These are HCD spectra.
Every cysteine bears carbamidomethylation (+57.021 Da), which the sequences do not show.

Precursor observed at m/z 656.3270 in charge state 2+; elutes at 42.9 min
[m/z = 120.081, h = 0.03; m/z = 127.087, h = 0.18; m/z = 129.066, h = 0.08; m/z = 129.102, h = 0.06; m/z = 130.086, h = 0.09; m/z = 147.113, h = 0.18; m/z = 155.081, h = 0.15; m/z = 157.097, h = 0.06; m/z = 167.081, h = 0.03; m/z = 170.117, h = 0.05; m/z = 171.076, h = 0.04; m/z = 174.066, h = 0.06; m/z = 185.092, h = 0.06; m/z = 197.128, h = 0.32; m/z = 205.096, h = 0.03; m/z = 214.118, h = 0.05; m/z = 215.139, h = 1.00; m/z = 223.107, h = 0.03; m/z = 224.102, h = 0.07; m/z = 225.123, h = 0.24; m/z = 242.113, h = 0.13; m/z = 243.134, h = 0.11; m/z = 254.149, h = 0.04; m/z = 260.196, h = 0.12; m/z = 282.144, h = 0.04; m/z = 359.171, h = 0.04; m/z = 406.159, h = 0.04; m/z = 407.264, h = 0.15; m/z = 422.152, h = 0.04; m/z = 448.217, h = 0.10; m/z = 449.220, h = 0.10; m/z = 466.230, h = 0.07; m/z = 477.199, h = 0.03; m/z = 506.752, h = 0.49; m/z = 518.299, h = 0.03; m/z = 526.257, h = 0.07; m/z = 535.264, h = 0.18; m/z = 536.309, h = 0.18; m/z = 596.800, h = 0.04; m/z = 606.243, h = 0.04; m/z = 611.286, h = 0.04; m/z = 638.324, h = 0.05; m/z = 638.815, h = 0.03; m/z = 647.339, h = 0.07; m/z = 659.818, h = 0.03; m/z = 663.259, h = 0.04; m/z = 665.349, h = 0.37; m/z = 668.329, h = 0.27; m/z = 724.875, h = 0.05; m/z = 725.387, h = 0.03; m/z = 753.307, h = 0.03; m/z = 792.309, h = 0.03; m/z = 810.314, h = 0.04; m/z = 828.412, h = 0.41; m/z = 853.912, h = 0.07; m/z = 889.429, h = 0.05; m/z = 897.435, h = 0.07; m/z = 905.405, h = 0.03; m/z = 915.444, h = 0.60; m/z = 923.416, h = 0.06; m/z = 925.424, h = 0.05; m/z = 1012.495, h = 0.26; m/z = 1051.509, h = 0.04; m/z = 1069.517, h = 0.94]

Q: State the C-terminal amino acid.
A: K = lysine.

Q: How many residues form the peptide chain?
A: Its length is 11 residues.

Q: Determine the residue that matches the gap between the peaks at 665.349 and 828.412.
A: For a gap of 163.063, the match is tyrosine (Y), with residue mass 163.063.

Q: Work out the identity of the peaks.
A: 120.081 is F immonium | 127.087 is internal GP-CO | 129.102 is y(1)-H2O | 130.086 is y(1)-NH3 | 147.113 is y(1) | 155.081 is internal GP | 157.097 is internal PS-CO | 167.081 is internal PS-H2O | 185.092 is internal PS | 215.139 is a(2) | 224.102 is internal GPS-H2O | 225.123 is b(2)-H2O | 242.113 is internal GPS | 243.134 is b(2) | 260.196 is y(2) | 282.144 is b(3)-H2O | 406.159 is internal EEF | 407.264 is y(3) | 422.152 is internal YEE | 449.220 is y(7)-H2O²⁺ | 466.230 is b(5)-H2O | 477.199 is internal PSYE | 506.752 is y(8)²⁺ | 518.299 is y(4)-H2O | 526.257 is y(9)-H2O²⁺ | 535.264 is y(9)²⁺ | 536.309 is y(4) | 606.243 is internal PSYEE | 647.339 is y(5)-H2O | 665.349 is y(5) | 753.307 is internal PSYEEF | 828.412 is y(6) | 897.435 is y(7)-H2O | 915.444 is y(7) | 1012.495 is y(8) | 1051.509 is y(9)-H2O | 1069.517 is y(9)

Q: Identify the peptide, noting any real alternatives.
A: EIGPSYEEFLK
How sure: 99%

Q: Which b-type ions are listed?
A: b2.